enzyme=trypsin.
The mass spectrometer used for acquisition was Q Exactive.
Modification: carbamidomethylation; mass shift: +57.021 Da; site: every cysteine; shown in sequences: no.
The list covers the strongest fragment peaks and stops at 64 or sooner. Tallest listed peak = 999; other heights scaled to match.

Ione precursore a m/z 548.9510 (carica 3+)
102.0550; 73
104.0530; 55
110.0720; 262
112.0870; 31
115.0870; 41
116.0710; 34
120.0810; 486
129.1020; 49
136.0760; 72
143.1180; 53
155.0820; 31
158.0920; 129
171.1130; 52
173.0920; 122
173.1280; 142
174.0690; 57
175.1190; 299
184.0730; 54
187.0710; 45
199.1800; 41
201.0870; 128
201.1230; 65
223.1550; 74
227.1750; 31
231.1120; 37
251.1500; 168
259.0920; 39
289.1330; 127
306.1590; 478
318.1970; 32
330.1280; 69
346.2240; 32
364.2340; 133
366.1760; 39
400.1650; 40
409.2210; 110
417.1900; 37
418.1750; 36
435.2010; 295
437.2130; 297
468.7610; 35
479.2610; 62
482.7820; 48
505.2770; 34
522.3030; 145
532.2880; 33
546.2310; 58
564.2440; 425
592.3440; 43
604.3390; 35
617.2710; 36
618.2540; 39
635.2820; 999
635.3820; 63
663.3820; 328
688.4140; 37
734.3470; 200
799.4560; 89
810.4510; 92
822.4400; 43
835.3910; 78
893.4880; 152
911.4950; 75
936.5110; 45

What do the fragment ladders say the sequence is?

In neutral form, the 3+ precursor at m/z 548.9510 has a mass of 1643.831 Da.

y series, C-terminal residue first, counted from water plus a proton (19.018):
y1 175.1190: +156.1012 = R
y2 306.1590: +131.0400 = M
y3 435.2010: +129.0420 = E
y4 564.2440: +129.0430 = E
y5 635.2820: +71.0380 = A
y6 734.3470: +99.0650 = V
y7 835.3910: +101.0440 = T
Step from the last y ion to MH+: 809.45 = a stretch that the mass alone does not identify

b ladder, starting at 1.007 for a proton, read from the N-terminus:
b? 187.0710: +186.0637 = possibly W, or A + D, or E + G (order not shown)
b? 437.2130: +250.1420 = possibly H + L/I (order not shown)
b? 663.3820: +226.1690 = possibly L/I + L/I
b? 810.4510: +147.0690 = F
b? 911.4950: +101.0440 = T

The steps fix [186.0637][250.1420][226.1690]FTVAEEMR, where a mass stands for residues that they leave open.

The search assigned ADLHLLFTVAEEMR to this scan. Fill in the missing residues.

AD weighs 186.064, for the gap of 186.0637.
LH weighs 250.143, for the gap of 250.1420.
LL weighs 226.168, for the gap of 226.1690.
The whole peptide comes to 1643.834 Da, against 1643.831 measured.

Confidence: 0.99
Labelled peaks:
ion	m/z
imm. E	102.0550
imm. M	104.0530
imm. H	110.0720
imm. R-NH3	112.0870
imm. F	120.0810
internal-VA-CO	143.1180
y1-NH3	158.0920
internal-VA	171.1130
internal-AE-CO	173.0920
internal-TV-CO	173.1280
y1	175.1190
b2	187.0710
internal-LL-CO	199.1800
internal-AE	201.0870
internal-TV	201.1230
internal-LH-CO	223.1550
internal-LL	227.1750
internal-LH	251.1500
internal-EE	259.0920
y2-NH3	289.1330
y2	306.1590
internal-AEE	330.1280
internal-LHL	364.2340
internal-DLH	366.1760
a4	409.2210
y3-H2O	417.1900
y3-NH3	418.1750
y3	435.2010
b4	437.2130
internal-DLHL	479.2610
b5-H2O	532.2880
y4-H2O	546.2310
y4	564.2440
y5-H2O	617.2710
y5-NH3	618.2540
y5	635.2820
a6	635.3820
b6	663.3820
y6	734.3470
b7	810.4510
y7	835.3910
b8-H2O	893.4880
b8	911.4950